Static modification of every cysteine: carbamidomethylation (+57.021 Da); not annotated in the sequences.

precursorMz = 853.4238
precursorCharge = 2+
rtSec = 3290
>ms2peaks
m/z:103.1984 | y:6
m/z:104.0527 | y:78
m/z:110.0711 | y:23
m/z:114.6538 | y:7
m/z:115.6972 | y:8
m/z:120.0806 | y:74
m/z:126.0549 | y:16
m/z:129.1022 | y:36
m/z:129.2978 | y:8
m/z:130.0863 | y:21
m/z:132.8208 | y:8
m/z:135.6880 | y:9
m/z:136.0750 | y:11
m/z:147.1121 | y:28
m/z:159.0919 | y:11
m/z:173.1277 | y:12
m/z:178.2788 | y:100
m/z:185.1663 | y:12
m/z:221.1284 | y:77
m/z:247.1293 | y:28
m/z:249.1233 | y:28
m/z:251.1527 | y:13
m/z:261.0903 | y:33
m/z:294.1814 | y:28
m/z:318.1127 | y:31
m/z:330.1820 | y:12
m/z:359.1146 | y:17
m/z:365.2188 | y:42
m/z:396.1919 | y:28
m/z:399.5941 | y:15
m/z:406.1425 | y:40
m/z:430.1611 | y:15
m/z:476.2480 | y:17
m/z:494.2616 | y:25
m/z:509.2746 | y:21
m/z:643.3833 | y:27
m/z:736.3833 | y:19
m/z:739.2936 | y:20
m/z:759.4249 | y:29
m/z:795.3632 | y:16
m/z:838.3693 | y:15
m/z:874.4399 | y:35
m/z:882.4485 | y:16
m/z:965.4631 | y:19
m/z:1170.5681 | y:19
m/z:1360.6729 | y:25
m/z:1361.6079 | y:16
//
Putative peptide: TFFILHDINSDGVLD
Match probability: 99%
Not ruled out: nothing close
Share of listed intensity explained: 33%
Bonds covered: 8 of 14
Observed mass: 1704.833 Da
Specificity: one end was not made by the enzyme
Stretches of unproven order: T1-F2, L5-H6, N9-G12, L14-D15
Marked peaks: 221.1284 a2 | 120.0806 immonium F | 874.4399 b7 | 759.4249 b6 | 249.1233 b2 | 396.1919 b3 | 247.1293 y2 | 1360.6729 b12 | 494.2616 b8(2+) | 110.0711 immonium H | 509.2746 b4

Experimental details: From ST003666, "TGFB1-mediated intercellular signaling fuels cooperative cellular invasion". The sample was obtained from Homo sapiens. Conditions of this sample: material: conditioned medium; strain: leader subpopulation. Peptides were generated by digestion with trypsin. Acquisition details: instrument Thermo Orbitrap Fusion Lumos Tribrid, fragmentation HCD.